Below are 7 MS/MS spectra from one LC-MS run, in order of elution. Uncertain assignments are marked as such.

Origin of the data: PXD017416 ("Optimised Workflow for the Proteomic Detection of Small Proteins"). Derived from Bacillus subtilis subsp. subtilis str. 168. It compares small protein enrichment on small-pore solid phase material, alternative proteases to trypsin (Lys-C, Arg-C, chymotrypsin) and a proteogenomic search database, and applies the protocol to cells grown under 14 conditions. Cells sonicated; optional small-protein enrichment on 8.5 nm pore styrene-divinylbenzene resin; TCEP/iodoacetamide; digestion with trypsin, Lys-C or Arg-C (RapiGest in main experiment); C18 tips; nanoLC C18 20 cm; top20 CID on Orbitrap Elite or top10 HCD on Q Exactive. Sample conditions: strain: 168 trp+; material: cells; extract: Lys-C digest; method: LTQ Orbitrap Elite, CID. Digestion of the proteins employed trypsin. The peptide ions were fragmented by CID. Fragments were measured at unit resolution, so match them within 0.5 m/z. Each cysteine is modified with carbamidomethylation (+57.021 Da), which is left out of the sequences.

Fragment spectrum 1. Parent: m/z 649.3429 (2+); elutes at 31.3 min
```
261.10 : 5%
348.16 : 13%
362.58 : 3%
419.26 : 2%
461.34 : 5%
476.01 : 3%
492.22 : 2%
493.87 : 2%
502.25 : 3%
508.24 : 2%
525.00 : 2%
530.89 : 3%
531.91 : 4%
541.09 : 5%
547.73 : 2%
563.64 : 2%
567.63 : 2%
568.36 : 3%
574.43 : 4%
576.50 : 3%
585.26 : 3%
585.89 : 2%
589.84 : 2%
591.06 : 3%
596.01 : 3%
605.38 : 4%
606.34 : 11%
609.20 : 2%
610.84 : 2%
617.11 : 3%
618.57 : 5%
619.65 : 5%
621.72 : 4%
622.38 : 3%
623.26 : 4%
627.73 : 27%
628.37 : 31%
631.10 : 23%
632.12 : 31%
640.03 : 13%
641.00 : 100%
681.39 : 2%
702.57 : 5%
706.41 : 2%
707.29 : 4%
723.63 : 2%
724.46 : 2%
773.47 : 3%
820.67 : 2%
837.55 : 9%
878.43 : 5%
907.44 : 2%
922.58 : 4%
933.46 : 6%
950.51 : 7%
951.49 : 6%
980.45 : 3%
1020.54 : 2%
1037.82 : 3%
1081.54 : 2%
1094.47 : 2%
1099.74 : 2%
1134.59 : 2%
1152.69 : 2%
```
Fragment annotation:
y_3 +GGK 261.10
y_4 +S 348.16
y_5 +I 461.34
y_6 +I 574.43
y_8 +GA 702.57
y_9 +A 773.47
b_7 724.46
b_8 +I 837.55
b_11 +ISG 1094.47
y_7-NH3 628.37
y_12-NH3 1081.54
b_4-NH3 508.24
b_7-H2O 706.41
b_7-NH3 707.29
b_9-NH3 933.46
b_10-NH3 1020.54
b_12-NH3 1134.59
a_5 568.36
a_9 922.58
prec-H2O²⁺ 640.03
Peptide matches:
  (carb)-RMGHAGAIISGGK	75%

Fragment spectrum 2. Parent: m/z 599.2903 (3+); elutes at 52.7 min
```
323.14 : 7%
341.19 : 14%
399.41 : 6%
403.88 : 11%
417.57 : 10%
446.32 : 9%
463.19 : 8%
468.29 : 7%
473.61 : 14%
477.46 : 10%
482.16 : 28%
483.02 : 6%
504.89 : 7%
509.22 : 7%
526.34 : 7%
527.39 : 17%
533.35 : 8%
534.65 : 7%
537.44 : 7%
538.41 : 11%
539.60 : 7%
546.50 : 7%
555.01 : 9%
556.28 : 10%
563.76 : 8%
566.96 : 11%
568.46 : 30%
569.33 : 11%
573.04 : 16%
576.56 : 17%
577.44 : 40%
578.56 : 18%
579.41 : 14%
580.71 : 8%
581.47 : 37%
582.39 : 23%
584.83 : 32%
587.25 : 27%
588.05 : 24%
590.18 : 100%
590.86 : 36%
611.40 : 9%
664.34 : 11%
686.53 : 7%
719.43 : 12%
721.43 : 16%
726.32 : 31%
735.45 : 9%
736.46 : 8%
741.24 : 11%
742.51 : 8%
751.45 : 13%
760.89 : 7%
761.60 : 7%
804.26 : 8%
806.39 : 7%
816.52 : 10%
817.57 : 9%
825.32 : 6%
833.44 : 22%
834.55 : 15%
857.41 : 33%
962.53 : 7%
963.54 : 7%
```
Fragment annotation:
y_4 590.18
y_5 +E 719.43
y_6 +N 833.44
y_7 +E 962.53
y_8²⁺ +I 538.41
b_5 721.43
b_11²⁺ 761.60
y_6²⁺ or b_6²⁺ 417.57
b_7²⁺ or y_7²⁺ 482.16
b_6-H2O or b_12-H2O²⁺ 816.52
Peptide matches:
  YRTK(carb)EIENEWEQK	40%
  (carb)-YRTKEIENEWEQK	35%

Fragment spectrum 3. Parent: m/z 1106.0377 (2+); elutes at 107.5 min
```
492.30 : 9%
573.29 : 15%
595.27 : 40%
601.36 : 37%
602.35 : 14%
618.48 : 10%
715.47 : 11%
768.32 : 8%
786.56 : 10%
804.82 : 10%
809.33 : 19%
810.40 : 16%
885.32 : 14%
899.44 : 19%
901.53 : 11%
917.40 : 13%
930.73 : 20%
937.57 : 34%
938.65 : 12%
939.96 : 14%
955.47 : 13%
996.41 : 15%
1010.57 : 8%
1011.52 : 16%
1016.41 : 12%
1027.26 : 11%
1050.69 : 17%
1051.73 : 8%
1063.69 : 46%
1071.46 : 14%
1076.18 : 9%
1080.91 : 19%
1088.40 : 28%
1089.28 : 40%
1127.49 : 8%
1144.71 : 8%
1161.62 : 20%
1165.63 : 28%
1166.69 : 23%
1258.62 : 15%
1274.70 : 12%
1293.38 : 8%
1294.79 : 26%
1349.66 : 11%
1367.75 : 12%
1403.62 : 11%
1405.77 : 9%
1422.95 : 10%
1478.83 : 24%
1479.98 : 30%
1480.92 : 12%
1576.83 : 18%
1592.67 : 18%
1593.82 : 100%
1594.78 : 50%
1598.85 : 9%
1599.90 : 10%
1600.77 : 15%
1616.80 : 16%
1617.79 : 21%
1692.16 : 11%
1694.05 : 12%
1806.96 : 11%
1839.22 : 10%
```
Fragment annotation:
y_5 595.27
y_8 +QDV 937.57
y_9 +I 1050.69
y_10 +D 1165.63
y_11 +Q(deam) 1294.79
y_14 +NGQ 1593.82
y_16 +NV 1806.96
b_6 618.48
b_9 +NGQ 917.40
b_11 +Q(deam)D 1161.62
b_12 +I 1274.70
b_15 +QDV 1616.80
y_12-NH3 1405.77
y_14-NH3 1576.83
b_6-NH3 601.36
b_7-NH3 715.47
b_9-H2O 899.44
b_15-H2O 1598.85
b_15-NH3 1599.90
b_6-NH3+i 602.35
y_8+i 938.65
y_9+i 1051.73
y_10+i 1166.69
y_14+i 1594.78
Peptide matches:
  GYLANVNGQQ(deam)DIQDVYADVK	65%
  GYLANVN(deam)GQQDIQDVYADVK	15%
Protein: Adenylate kinase (adk, P16304)
Protein positions: 190-209
Species: Bacillus subtilis

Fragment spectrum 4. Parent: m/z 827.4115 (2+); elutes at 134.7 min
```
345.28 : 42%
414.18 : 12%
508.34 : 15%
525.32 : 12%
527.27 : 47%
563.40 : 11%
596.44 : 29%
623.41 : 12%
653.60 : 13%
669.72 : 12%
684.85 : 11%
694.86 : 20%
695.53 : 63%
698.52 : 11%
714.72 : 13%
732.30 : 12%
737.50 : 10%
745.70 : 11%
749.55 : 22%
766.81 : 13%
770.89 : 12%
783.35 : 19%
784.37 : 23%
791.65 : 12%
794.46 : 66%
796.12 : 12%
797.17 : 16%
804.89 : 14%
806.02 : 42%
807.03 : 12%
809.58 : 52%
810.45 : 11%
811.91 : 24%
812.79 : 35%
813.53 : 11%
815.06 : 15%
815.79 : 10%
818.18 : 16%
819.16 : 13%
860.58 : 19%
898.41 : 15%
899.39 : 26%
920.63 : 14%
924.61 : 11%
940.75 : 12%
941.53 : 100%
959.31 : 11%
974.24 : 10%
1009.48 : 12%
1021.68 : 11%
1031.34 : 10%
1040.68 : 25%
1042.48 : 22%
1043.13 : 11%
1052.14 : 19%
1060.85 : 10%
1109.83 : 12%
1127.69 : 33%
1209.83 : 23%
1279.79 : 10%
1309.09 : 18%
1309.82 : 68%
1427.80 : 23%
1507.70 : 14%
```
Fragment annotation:
y_3 +PTK 345.28
y_4 +Y 508.34
y_5 +D 623.41
y_6 +N 737.50
y_7 +G 794.46
y_8 +F 941.53
y_9 +V 1040.68
y_10 +S 1127.69
y_13²⁺ +EQL 749.55
b_3 +(carb)-LEQ 414.18
b_4 +L 527.27
b_7 +SVF 860.58
b_11 1309.82
b_13 +PT 1507.70
b_5-H2O 596.44
b_6-H2O 695.53
Peptide matches:
  (carb)-LEQLSVFGNDYPTK	85%
Explained intensity: 43%
Bonds covered: 11 of 13
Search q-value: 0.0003
Protein: UDP-glucose 4-epimerase (galE, P55180)
Protein positions: 211-224
Species: Bacillus subtilis
Order not shown by the fragments: E2-Q3, P12-T13

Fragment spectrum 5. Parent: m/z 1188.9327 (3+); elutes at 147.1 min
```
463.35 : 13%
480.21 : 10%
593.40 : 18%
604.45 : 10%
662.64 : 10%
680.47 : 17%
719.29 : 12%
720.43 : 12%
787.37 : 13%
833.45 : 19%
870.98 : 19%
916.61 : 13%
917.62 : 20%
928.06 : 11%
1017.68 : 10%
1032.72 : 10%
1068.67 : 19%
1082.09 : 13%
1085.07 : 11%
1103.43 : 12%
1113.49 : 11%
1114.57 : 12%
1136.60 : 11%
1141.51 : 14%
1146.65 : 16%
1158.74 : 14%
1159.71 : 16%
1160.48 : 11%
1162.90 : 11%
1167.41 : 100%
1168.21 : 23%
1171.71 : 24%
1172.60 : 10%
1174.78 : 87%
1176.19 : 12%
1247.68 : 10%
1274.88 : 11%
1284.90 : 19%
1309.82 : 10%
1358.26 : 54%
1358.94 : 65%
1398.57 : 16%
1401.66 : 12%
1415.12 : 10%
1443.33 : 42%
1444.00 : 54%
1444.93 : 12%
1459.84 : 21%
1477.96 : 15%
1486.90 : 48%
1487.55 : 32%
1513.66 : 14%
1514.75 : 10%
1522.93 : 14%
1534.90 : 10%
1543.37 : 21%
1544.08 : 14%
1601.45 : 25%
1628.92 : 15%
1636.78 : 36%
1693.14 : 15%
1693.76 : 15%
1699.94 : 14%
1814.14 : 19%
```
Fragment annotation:
y_6 604.45
y_10 1068.67
y_20²⁺ 1082.09
y_25²⁺ 1309.82
y_26²⁺ +P 1358.26
y_27²⁺ +L 1415.12
y_28²⁺ +G 1443.33
y_29²⁺ +S 1486.90
y_30²⁺ +I 1543.37
y_32²⁺ +AD 1636.78
y_33²⁺ +L 1693.14
b_4 480.21
b_5 +I 593.40
b_6 +S 680.47
b_11 1159.71
b_22²⁺ 1141.51
b_25²⁺ +TDA 1284.90
y_29-H2O²⁺ 1477.96
a_10 1032.72
Peptide matches:
  (carb)-HLADISGLPLVGADHLVDATQNTDAYTEVSASLK	40%

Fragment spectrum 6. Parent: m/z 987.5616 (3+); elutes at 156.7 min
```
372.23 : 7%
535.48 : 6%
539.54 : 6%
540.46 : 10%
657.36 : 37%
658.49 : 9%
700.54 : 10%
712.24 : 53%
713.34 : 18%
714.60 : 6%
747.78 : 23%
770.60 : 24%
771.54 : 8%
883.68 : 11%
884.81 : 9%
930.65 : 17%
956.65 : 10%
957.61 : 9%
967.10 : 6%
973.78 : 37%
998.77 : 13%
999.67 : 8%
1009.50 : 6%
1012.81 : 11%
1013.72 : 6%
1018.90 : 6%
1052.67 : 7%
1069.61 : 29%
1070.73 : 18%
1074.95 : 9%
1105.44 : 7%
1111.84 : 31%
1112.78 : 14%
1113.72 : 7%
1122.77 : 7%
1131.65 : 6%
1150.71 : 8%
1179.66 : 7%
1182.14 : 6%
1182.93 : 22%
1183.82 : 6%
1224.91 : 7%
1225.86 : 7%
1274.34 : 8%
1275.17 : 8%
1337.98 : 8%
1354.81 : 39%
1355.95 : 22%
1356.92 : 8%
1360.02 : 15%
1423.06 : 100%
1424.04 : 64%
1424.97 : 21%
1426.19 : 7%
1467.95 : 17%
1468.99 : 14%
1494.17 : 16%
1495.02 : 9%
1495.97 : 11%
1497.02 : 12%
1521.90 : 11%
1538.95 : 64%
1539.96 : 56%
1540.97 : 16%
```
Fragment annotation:
y_6 657.36
y_7 +L 770.60
y_8 +L 883.68
y_9 +D 998.77
y_10 +L 1111.84
y_11 +L 1224.91
y_13 +PT 1423.06
y_13²⁺ 712.24
y_14 +A 1494.17
y_14²⁺ 747.78
y_27³⁺ 930.65
b_9 956.65
b_10 +I 1069.61
b_10²⁺ 535.48
b_11 +L 1182.93
b_13 +GD 1354.81
b_14 +L 1467.95
b_15 +A 1538.95
b_5-H2O 539.54
b_10-NH3 1052.67
b_15-NH3 1521.90
y_6+i 658.49
y_7+i 771.54
y_9+i 999.67
b_10+i 1070.73
y_10+i 1112.78
b_11+i 1183.82
b_13+i 1355.95
y_13+i 1424.04
b_14+i 1468.99
y_14+i 1495.02
b_15+i 1539.96
Peptide matches:
  (carb)-EGITLREGGILGDLAPTLLDLLGVEKPK	65%

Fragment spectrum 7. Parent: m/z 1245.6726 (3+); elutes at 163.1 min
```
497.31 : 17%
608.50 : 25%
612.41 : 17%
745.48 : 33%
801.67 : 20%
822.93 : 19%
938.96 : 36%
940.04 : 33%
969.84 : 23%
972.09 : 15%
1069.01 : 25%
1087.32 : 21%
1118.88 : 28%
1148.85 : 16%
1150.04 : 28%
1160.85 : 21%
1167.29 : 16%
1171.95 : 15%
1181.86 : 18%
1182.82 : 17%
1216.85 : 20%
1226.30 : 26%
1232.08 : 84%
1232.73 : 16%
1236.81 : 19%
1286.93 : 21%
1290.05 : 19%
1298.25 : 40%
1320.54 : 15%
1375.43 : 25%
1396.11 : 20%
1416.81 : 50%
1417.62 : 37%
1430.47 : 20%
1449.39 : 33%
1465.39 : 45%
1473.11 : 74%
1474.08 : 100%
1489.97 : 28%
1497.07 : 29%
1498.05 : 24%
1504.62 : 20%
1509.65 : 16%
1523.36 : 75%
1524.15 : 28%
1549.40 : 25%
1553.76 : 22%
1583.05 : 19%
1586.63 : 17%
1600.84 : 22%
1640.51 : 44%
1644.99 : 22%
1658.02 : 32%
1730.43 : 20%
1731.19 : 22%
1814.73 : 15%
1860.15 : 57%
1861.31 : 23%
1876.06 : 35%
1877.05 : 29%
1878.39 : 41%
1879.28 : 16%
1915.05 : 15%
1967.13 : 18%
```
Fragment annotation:
y_10 1181.86
y_16 1876.06
y_16²⁺ 938.96
y_23²⁺ 1375.43
b_13 1489.97
b_13²⁺ 745.48
b_26²⁺ 1497.07
b_14-NH3 1600.84
y_16+i 1877.05
Peptide matches:
  MVRLGDAELYVLEQLQPLIQENIVNIVDAFYK at M+1	70%
  MVRLGDAELYVLEQLQPLIQEN(deam)IVNIVDAFYK	10%